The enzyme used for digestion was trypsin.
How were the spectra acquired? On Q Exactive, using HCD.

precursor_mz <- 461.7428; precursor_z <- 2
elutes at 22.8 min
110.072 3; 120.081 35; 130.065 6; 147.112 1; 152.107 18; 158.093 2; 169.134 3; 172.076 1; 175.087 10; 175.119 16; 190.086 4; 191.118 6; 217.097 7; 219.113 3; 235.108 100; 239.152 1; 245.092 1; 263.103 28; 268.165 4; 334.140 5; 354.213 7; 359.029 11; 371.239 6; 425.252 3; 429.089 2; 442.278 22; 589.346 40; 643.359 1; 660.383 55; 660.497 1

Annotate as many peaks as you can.
175.12 y(1) +R; 371.24 y(2) +K(cr); 442.28 y(3) +A; 589.35 y(4) +F; 660.38 y(5) +A; 263.10 b(2) +DF; 334.14 b(3) +A; 158.09 y(1)-NH3; 354.21 y(2)-NH3; 425.25 y(3)-NH3; 643.36 y(5)-NH3; 245.09 b(2)-H2O; 235.11 a(2); 191.12 internal FA-CO; 219.11 internal FA; 268.17 internal AK(cr); 120.08 imm(F)

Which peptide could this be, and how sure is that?
DFAFAK(cr)R
Assignment confidence: 0.99